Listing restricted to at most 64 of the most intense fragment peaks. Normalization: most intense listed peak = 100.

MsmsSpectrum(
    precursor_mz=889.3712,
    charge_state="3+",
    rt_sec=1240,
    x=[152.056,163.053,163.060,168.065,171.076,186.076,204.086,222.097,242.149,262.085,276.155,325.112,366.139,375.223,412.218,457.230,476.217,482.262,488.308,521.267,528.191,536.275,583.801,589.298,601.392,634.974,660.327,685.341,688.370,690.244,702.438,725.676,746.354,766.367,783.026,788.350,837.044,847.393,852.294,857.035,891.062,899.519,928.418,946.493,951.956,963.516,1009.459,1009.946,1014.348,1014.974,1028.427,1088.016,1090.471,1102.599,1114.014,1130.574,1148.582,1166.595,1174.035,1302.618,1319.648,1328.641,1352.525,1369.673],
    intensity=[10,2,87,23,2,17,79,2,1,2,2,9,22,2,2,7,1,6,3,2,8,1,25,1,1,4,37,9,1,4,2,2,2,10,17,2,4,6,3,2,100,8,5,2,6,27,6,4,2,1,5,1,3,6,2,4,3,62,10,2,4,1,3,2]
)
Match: N[Glycan:HexNAc2Hex8]M[Oxidation]TLLVEK (fairly confident)
Modified residues: an N-glycan of composition HexNAc2Hex8 on N1 and oxidation on M2
Monoisotopic mass: 2665.0920 Da
Mass error: -0.1 ppm
Bond coverage: 5 of 7
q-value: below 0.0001
Order not fixed by the main ion series: N1-M2, E7-K8
Annotation: 204.086 HexNAc oxonium, 1166.595 Y1, 963.516 Y0, 583.801 Y1^2+, 168.065 HexNAc-2H2O oxonium, 366.139 HexHexNAc oxonium, 186.076 HexNAc-H2O oxonium, 766.367 Y3^2+, 685.341 Y2^2+, 528.191 Hex2HexNAc oxonium, 457.230 Y2^3+, 847.393 Y4^2+, 482.262 Y0^2+, 928.418 Y5^2+, 488.308 y4, 702.438 y6, 262.085 b2, 375.223 y3, 276.155 y2, 1369.673 Y2, 412.218 b4-64, 589.298 b5, 476.217 b4, 601.392 y5, 688.370 b6

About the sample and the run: Proteolysis: trypsin. Fragmentation used: HCD.